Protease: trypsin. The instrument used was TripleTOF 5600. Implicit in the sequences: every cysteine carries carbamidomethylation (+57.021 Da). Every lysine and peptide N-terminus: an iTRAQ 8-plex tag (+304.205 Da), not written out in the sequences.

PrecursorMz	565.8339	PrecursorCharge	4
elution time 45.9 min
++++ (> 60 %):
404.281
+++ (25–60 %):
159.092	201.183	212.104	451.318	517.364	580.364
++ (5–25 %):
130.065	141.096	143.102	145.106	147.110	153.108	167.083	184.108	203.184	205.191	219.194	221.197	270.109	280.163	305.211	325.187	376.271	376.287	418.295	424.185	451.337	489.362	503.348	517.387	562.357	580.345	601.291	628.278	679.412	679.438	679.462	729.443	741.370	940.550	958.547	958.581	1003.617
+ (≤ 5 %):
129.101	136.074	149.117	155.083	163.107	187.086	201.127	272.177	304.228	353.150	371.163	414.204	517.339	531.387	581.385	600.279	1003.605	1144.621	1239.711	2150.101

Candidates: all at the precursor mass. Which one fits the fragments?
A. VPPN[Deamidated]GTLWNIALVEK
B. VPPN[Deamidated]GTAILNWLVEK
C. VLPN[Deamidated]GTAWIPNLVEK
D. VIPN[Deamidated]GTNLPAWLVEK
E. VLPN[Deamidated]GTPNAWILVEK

VLPN[Deamidated]GTAWIPNLVEK (C). b and y ions matched in the spectrum: 4 for A, 4 for B, 9 for C, 6 for D and 6 for E.

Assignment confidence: fairly confident
Annotated peaks: 451.32 (y1); 580.36 (y2); 679.44 (y3); 1003.61 (y6); 404.28 (b1); 517.36 (b2); 729.44 (b4); 958.55 (b7); 1144.62 (b8); 562.36 (y2-H2O); 940.55 (b7-H2O); 1239.71 (b9-H2O); 376.29 (a1); 489.36 (a2); 184.11 (internal-PN-CO); 212.10 (internal-PN); 270.11 (internal-PN[Deamidated]G); 325.19 (internal-IPN); 159.09 (immonium W); 305.21 (whole tag)